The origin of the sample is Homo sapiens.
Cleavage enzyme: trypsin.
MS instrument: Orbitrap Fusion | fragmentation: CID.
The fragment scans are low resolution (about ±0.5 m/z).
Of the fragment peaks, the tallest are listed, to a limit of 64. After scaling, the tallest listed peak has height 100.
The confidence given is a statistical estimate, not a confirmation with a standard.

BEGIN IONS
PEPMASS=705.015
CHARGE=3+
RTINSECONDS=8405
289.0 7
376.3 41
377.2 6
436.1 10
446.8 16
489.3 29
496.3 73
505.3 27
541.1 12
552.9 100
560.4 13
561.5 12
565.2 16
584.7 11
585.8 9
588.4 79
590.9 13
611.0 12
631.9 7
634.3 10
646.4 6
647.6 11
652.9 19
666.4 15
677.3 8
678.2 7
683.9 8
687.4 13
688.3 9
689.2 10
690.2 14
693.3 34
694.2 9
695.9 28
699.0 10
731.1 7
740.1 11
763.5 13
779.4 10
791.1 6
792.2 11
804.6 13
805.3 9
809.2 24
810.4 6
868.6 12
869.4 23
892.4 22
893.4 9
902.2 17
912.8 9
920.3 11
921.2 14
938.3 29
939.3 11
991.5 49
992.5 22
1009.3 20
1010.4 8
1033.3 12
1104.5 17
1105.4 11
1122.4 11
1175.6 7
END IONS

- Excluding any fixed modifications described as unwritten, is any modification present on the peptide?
  Yes (a TMT 6/10/11-plex tag on the N-terminus and oxidation on M14).

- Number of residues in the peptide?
  Its length is 16 residues.

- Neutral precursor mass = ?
  Subtract 1.00728 from the m/z and multiply the result by 3: 2112.023 Da.

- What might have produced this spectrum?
  (+229.16)-LSAYDLVLAEDEEM(+15.99)NR, 0.99

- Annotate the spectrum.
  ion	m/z
y2	289.0
y3	436.1
y4	565.2
y5	694.2
y6	809.2
y7	938.3
y8	1009.3
y8++	505.3
y9	1122.4
b5	779.4
b6	892.4
b7	991.5
b8	1104.5
b8++	552.9
b9	1175.6
b9++	588.4
b10++	652.9
b14++	912.8
y5-NH3	677.3
y6-H2O	791.1
y6-NH3	792.2
y7-H2O	920.3
y7-NH3	921.2
b4-H2O	646.4
b7++ or y8-H2O++	496.3
prec-H2O+++	699.0
b6 13C	893.4
y7 13C	939.3
b7 13C	992.5
y8 13C	1010.4
b8 13C	1105.4